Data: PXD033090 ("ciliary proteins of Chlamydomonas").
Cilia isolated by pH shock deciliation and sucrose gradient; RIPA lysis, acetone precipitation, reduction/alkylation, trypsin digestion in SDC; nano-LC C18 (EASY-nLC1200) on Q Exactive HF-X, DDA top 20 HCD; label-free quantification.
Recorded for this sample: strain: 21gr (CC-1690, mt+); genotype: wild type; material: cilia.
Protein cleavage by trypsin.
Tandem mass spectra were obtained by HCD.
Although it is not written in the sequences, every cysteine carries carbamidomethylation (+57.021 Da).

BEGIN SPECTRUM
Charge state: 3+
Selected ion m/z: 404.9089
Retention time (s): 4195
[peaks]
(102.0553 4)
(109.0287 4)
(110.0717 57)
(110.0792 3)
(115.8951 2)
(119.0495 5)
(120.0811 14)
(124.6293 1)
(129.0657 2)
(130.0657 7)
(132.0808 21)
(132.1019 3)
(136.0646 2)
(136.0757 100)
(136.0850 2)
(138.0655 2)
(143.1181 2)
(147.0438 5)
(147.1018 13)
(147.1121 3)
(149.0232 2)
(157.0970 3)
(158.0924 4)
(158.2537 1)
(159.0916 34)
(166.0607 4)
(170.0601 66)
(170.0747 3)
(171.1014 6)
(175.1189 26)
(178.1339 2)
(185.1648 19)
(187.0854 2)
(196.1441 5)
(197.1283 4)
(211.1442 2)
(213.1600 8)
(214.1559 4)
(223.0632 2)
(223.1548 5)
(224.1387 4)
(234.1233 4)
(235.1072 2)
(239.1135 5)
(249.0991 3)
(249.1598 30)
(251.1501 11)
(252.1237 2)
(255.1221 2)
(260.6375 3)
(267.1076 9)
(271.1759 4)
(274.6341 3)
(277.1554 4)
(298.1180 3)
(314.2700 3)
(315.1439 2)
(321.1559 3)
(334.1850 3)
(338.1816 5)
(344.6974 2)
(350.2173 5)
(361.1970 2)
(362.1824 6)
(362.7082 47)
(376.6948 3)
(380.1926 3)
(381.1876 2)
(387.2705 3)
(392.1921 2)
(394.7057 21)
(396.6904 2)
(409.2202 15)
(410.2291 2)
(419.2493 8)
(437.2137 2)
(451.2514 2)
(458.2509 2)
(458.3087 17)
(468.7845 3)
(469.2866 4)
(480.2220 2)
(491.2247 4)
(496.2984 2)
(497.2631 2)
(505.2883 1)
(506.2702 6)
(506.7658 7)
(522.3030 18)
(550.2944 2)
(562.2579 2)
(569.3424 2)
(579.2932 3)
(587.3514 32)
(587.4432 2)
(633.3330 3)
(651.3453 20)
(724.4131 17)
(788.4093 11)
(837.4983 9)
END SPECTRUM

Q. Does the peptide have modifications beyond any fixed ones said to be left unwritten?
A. No modifications to list.

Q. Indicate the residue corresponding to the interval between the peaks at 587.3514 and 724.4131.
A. Spacing 137.0617 -> histidine (H), residue mass 137.0589.

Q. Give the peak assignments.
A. {"102.0553": "imm E", "110.0717": "imm H", "136.0757": "imm Y", "158.0924": "y1-NH3", "175.1189": "y1", "185.1648": "int IV-CO", "213.1600": "int IV", "223.1548": "int LH-CO", "239.1135": "int HE-CO", "249.0991": "int HE-H2O", "249.1598": "a2", "251.1501": "int LH", "267.1076": "int HE", "271.1759": "y2-NH3", "277.1554": "b2", "350.2173": "int VLH", "362.1824": "int LHE-H2O", "362.7082": "y6++", "380.1926": "int LHE", "387.2705": "y3", "419.2493": "y7++", "437.2137": "int HEAV", "458.3087": "y4", "468.7845": "y8++", "569.3424": "y5-H2O", "587.3514": "y5", "724.4131": "y6", "837.4983": "y7"}

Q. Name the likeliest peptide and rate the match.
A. YIVLHEAVLR
Posterior probability: 0.99
Not ruled out: none in contention
Likely co-fragmented peptide: WQLHELAYR, charge 3, m/z 405.88; its peaks: b2 315.1439, y2 338.1816, y3 409.2202, y4 522.3030, y5 651.3453, y6 788.4093